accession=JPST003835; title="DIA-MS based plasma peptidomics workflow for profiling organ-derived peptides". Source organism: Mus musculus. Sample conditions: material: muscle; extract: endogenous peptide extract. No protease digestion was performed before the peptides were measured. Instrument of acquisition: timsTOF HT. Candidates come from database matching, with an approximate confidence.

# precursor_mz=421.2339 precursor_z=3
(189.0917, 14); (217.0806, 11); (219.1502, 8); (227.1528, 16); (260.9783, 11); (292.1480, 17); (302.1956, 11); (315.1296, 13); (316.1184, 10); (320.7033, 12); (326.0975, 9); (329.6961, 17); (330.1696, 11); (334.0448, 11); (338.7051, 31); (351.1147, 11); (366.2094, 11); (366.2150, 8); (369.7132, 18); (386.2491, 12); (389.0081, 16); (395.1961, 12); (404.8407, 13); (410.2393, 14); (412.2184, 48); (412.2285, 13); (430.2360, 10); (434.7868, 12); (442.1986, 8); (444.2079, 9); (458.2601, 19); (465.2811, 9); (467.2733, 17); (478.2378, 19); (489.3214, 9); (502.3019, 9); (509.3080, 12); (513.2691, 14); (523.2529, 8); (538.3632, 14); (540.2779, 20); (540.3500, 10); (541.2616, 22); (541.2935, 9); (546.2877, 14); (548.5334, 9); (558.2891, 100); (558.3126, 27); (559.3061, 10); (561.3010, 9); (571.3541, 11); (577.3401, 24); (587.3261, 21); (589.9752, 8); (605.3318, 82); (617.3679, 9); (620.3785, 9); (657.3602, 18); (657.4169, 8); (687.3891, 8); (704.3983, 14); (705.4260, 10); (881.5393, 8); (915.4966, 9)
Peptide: SELKFVPKGEQ (0.99)
Mods: none
Share of listed intensity explained: 46%
Protein: Small muscular protein (Smpx, Q9DC77)
Neutral mass: 1260.680 Da
Residues the ladder does not order: S1-E2, P7-K8, G9-E10
Ion assignments:
(189.0917, 14) "?"; (217.0806, 11) "b2"; (219.1502, 8) "?"; (227.1528, 16) "?"; (260.9783, 11) "?"; (292.1480, 17) "?"; (302.1956, 11) "?"; (315.1296, 13) "y3-H2O"; (316.1184, 10) "y3-NH3"; (320.7033, 12) "?"; (326.0975, 9) "?"; (329.6961, 17) "?"; (330.1696, 11) "b3"; (334.0448, 11) "?"; (338.7051, 31) "?"; (351.1147, 11) "?"; (366.2094, 11) "?"; (366.2150, 8) "?"; (369.7132, 18) "?"; (386.2491, 12) "?"; (389.0081, 16) "?"; (395.1961, 12) "?"; (404.8407, 13) "?"; (410.2393, 14) "?"; (412.2184, 48) "int PKGE"; (412.2285, 13) "?"; (430.2360, 10) "?"; (434.7868, 12) "?"; (442.1986, 8) "?"; (444.2079, 9) "y4-NH3"; (458.2601, 19) "b4"; (465.2811, 9) "b8++"; (467.2733, 17) "?"; (478.2378, 19) "?"; (489.3214, 9) "?"; (502.3019, 9) "?"; (509.3080, 12) "?"; (513.2691, 14) "?"; (523.2529, 8) "?"; (538.3632, 14) "?"; (540.2779, 20) "y5-H2O"; (540.3500, 10) "?"; (541.2616, 22) "y5-NH3"; (541.2935, 9) "?"; (546.2877, 14) "?"; (548.5334, 9) "?"; (558.2891, 100) "y5"; (558.3126, 27) "b10++"; (559.3061, 10) "?"; (561.3010, 9) "?"; (571.3541, 11) "?"; (577.3401, 24) "a5"; (587.3261, 21) "b5-H2O"; (589.9752, 8) "?"; (605.3318, 82) "b5"; (617.3679, 9) "?"; (620.3785, 9) "?"; (657.3602, 18) "y6"; (657.4169, 8) "?"; (687.3891, 8) "?"; (704.3983, 14) "b6"; (705.4260, 10) "?"; (881.5393, 8) "?"; (915.4966, 9) "y8-NH3"